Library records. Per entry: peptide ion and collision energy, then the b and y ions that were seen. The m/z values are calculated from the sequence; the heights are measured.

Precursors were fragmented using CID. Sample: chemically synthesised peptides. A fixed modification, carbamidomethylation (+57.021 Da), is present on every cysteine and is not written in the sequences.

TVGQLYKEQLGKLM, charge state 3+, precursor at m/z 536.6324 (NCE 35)
ion at 704.3868, 100 <y12++>
ion at 611.8469, 12 <y10++>
ion at 729.9194, 9 <b13++>
ion at 448.2588, 7 <y4>
ion at 555.3048, 6 <y9++>
ion at 201.1234, 5 <b2>
ion at 580.8192, 5 <b10++>
ion at 499.2875, 4 <b5>
ion at 281.1751, 3 <y5++>
ion at 473.7731, 3 <y8++>
ion at 524.2771, 3 <b9++>
ion at 561.3429, 3 <y5>
ion at 386.2034, 2 <b4>
ion at 662.3508, 2 <b6>
ion at 673.3774, 2 <b12++>
ion at 675.8762, 2 <y11++>
ion at 460.2478, 1 <b8++>

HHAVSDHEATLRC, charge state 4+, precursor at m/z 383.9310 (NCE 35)
ion at 544.7431, 100 <y9++>
ion at 305.1352, 58 <b8+++>
ion at 328.8143, 41 <b9+++>
ion at 375.1842, 29 <y6++>
ion at 549.2814, 26 <y4>
ion at 275.1251, 24 <b2>
ion at 620.3185, 21 <y5>
ion at 392.6779, 20 <b7++>
ion at 335.1496, 15 <y2>
ion at 346.1622, 15 <b3>
ion at 448.2337, 14 <y3>
ion at 223.1190, 12 <b4++>
ion at 443.7136, 11 <y7++>
ion at 452.2252, 11 <b12+++>
ion at 457.1992, 11 <b8++>
ion at 492.7177, 11 <b9++>
ion at 296.1448, 10 <y7+++>
ion at 262.1210, 9 <b7+++>
ion at 594.2773, 7 <y10++>
ion at 647.2896, 7 <b6>
ion at 324.1484, 6 <b6++>
ion at 179.0485, 5 <y1>
ion at 362.4968, 5 <b10+++>
ion at 445.2306, 4 <b4>
ion at 501.2271, 4 <y8++>
ion at 543.2416, 4 <b10++>
ion at 266.6350, 3 <b5++>
ion at 749.3610, 3 <y6>
ion at 138.0662, 2 <b2++>
ion at 173.5847, 2 <b3++>
ion at 310.6629, 2 <y5++>
ion at 363.4978, 2 <y9+++>
ion at 396.5206, 2 <y10+++>
ion at 629.7959, 2 <y11++>
ion at 334.4872, 1 <y8+++>

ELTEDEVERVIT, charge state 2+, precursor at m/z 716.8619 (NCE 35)
ion at 600.7908, 100 <b10++>
ion at 657.3328, 90 <b11++>
ion at 1200.5742, 31 <b10>
ion at 551.2566, 19 <b9++>
ion at 1101.5059, 7 <b9>
ion at 617.3617, 6 <y5>
ion at 488.3191, 4 <y4>
ion at 588.2512, 4 <b5>
ion at 233.1496, 3 <y2>
ion at 595.7986, 3 <y10++>
ion at 652.3406, 3 <y11++>
ion at 816.3622, 3 <b7>
ion at 960.4996, 3 <y8>
ion at 332.2180, 2 <y3>
ion at 344.1816, 2 <b3>
ion at 845.4727, 2 <y7>
ion at 945.4047, 2 <b8>
ion at 1089.5422, 2 <y9>
ion at 545.2748, 1 <y9++>
ion at 1190.5900, 1 <y10>
ion at 1313.6583, 1 <b11>

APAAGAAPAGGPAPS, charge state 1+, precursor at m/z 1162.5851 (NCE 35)
ion at 653.3253, 100 <y8>
ion at 960.4897, 82 <b13>
ion at 792.3999, 27 <b11>
ion at 724.3624, 24 <y9>
ion at 994.4952, 14 <y13>
ion at 678.3569, 12 <b9>
ion at 923.4581, 12 <y12>
ion at 1057.5425, 12 <b14>
ion at 735.3784, 10 <b10>
ion at 510.2671, 9 <b7>
ion at 852.4210, 9 <y11>
ion at 889.4526, 6 <b12>
ion at 439.2299, 5 <b6>
ion at 485.2354, 3 <y6>
ion at 607.3198, 3 <b8>
ion at 795.3995, 2 <y10>

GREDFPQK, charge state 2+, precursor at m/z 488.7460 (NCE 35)
ion at 458.1994, 100 <b4>
ion at 519.2925, 72 <y4>
ion at 605.2678, 40 <b5>
ion at 830.3792, 30 <b7>
ion at 372.2242, 17 <y3>
ion at 351.6639, 11 <b6++>
ion at 702.3206, 5 <b6>
ion at 147.1128, 4 <y1>
ion at 275.1714, 3 <y2>
ion at 343.1725, 3 <b3>
ion at 634.3195, 3 <y5>
ion at 763.3621, 3 <y6>
ion at 214.1299, 2 <b2>
ion at 415.6932, 2 <b7++>
ion at 460.2352, 2 <y7++>

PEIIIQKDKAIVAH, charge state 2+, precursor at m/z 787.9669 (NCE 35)
ion at 674.9192, 100 <y12++>
ion at 710.4321, 100 <b13++>
ion at 1419.8569, 95 <b13>
ion at 1348.8198, 86 <b12>
ion at 753.4254, 71 <y7>
ion at 453.2708, 63 <b4>
ion at 1249.7515, 56 <b11>
ion at 638.3984, 45 <y6>
ion at 1009.5789, 44 <y9>
ion at 1122.6630, 41 <y10>
ion at 739.4405, 38 <y13++>
ion at 1065.6302, 36 <b9>
ion at 340.1867, 34 <b3>
ion at 881.5203, 34 <y8>
ion at 618.3771, 29 <y11++>
ion at 510.3035, 26 <y5>
ion at 937.5353, 25 <b8>
ion at 1235.7471, 23 <y11>
ion at 326.1823, 22 <y3>
ion at 561.8351, 21 <y10++>
ion at 625.3793, 21 <b11++>
ion at 227.1026, 19 <b2>
ion at 566.3548, 19 <b5>
ion at 568.8373, 19 <b10++>
ion at 694.4134, 19 <b6>
ion at 822.5084, 19 <b7>
ion at 1136.6674, 14 <b10>
ion at 505.2931, 8 <y9++>
ion at 411.7578, 7 <b7++>
ion at 439.2664, 7 <y4>
ion at 441.2638, 5 <y8++>
ion at 533.3188, 3 <b9++>
ion at 1477.8737, 3 <y13>
ion at 469.2713, 1 <b8++>

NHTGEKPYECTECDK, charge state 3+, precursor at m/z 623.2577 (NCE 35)
ion at 808.8320, 100 <y13++>
ion at 758.3082, 37 <y12++>
ion at 252.1091, 17 <b2>
ion at 601.2286, 10 <y9++>
ion at 1201.4500, 10 <y9>
ion at 812.2913, 9 <y6>
ion at 665.2761, 8 <y10++>
ion at 861.3301, 8 <b14++>
ion at 941.3339, 6 <y7>
ion at 422.1704, 4 <y3>
ion at 652.2607, 4 <y5>
ion at 353.1568, 3 <b3>
ion at 539.2208, 3 <b5>
ion at 667.3158, 3 <b6>
ion at 528.7409, 2 <b9++>
ion at 551.2130, 2 <y4>
ion at 608.7562, 2 <b10++>
ion at 723.8013, 2 <b12++>
ion at 803.8167, 2 <b13++>
ion at 1104.3972, 2 <y8>
ion at 262.1397, 1 <y2>
ion at 729.7974, 1 <y11++>

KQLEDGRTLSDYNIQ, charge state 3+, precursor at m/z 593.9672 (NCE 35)
ion at 817.4127, 100 <b14++>
ion at 760.8706, 20 <b13++>
ion at 762.3704, 6 <y13++>
ion at 703.8492, 3 <b12++>
ion at 622.3175, 2 <b11++>
ion at 260.1605, 1 <y2>

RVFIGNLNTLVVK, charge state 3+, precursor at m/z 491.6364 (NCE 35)
ion at 673.4243, 100 <y6>
ion at 400.7425, 88 <b7++>
ion at 687.3937, 78 <b6>
ion at 559.3813, 35 <y5>
ion at 614.3641, 29 <b11++>
ion at 663.8983, 29 <b12++>
ion at 458.3337, 27 <y4>
ion at 516.3293, 25 <b4>
ion at 393.7578, 23 <y7++>
ion at 573.3508, 23 <b5>
ion at 345.2496, 20 <y3>
ion at 450.7793, 20 <y8++>
ion at 246.1812, 16 <y2>
ion at 457.7640, 16 <b8++>
ion at 564.8298, 16 <b10++>
ion at 344.2005, 15 <b6++>
ion at 403.2452, 12 <b3>
ion at 508.2878, 11 <b9++>
ion at 337.2158, 8 <y6++>
ion at 786.5084, 8 <y7>
ion at 800.4777, 7 <b7>
ion at 147.1128, 6 <y1>
ion at 287.1790, 6 <b5++>
ion at 658.9005, 6 <y12++>
ion at 609.3663, 5 <y11++>
ion at 280.1943, 3 <y5++>
ion at 535.8320, 3 <y10++>
ion at 256.1768, 2 <b2>
ion at 258.6683, 2 <b4++>
ion at 957.5728, 2 <y9>
ion at 900.5513, 1 <y8>
ion at 914.5207, 1 <b8>

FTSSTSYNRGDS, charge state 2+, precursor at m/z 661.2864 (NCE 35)
ion at 608.7651, 100 <b11++>
ion at 1073.4495, 93 <y10>
ion at 798.3376, 82 <y7>
ion at 711.3057, 45 <y6>
ion at 899.3854, 45 <y8>
ion at 548.2423, 33 <y5>
ion at 986.4174, 32 <y9>
ion at 249.1234, 20 <b2>
ion at 537.2283, 18 <y10++>
ion at 221.0768, 16 <y2>
ion at 587.7522, 11 <y11++>
ion at 1044.4745, 11 <b9>
ion at 434.1994, 8 <y4>
ion at 524.2351, 7 <b5>
ion at 423.1874, 5 <b4>
ion at 611.2672, 4 <b6>
ion at 1101.4960, 4 <b10>
ion at 1174.4971, 4 <y11>
ion at 450.1963, 3 <y8++>
ion at 522.7409, 3 <b9++>
ion at 551.2516, 3 <b10++>
ion at 774.3304, 3 <b7>
ion at 336.1554, 2 <b3>
ion at 888.3734, 2 <b8>

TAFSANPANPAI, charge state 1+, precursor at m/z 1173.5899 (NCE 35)
ion at 874.4053, 100 <b9>
ion at 582.3246, 55 <y6>
ion at 1042.4952, 46 <b11>
ion at 696.3675, 16 <y7>
ion at 1001.5051, 14 <y10>
ion at 760.3624, 13 <b8>
ion at 592.2725, 9 <b6>
ion at 971.4581, 9 <b10>
ion at 854.4366, 7 <y9>
ion at 767.4046, 5 <y8>
ion at 689.3253, 4 <b7>
ion at 414.2347, 3 <y4>

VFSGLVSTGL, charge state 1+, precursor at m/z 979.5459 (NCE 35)
ion at 603.3501, 100 <b6>
ion at 848.4512, 40 <b9>
ion at 504.2816, 34 <b5>
ion at 791.4298, 25 <b8>
ion at 476.2715, 20 <y5>
ion at 733.4091, 19 <y8>
ion at 690.3821, 12 <b7>
ion at 377.2031, 5 <y4>
ion at 646.3770, 5 <y7>
ion at 589.3555, 2 <y6>
ion at 391.1976, 1 <b4>

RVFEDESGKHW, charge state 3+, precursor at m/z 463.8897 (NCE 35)
ion at 647.3148, 100 <b5>
ion at 614.3045, 39 <y5>
ion at 532.2878, 37 <b4>
ion at 307.6559, 36 <y5++>
ion at 372.1772, 35 <y6++>
ion at 205.0972, 31 <y1>
ion at 593.2860, 28 <b10++>
ion at 776.3574, 25 <b6>
ion at 403.2452, 23 <b3>
ion at 527.2725, 23 <y4>
ion at 342.1561, 19 <y2>
ion at 429.6907, 19 <y7++>
ion at 256.1768, 8 <b2>
ion at 1048.5059, 8 <b9>
ion at 324.1610, 5 <b5++>
ion at 432.1983, 5 <b7++>
ion at 171.5817, 4 <y2++>
ion at 264.1399, 4 <y4++>
ion at 617.2804, 4 <y10++>
ion at 743.3471, 4 <y6>
ion at 235.6292, 3 <y3++>
ion at 266.6476, 3 <b4++>
ion at 567.7462, 3 <y9++>
ion at 858.3741, 3 <y7>
ion at 470.2510, 1 <y3>
ion at 863.3893, 1 <b7>
ion at 920.4108, 1 <b8>

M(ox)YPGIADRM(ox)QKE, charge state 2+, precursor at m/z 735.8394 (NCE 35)
ion at 580.7900, 100 <y10++>
ion at 1160.5729, 29 <y10>
ion at 707.3505, 21 <y5>
ion at 893.4146, 17 <y7>
ion at 662.3217, 10 <y11++>
ion at 578.2643, 7 <b5>
ion at 764.3284, 7 <b7>
ion at 822.3774, 7 <y6>
ion at 311.1060, 5 <b2>
ion at 649.3014, 5 <b6>
ion at 1063.5200, 5 <y9>
ion at 1195.5234, 5 <b10>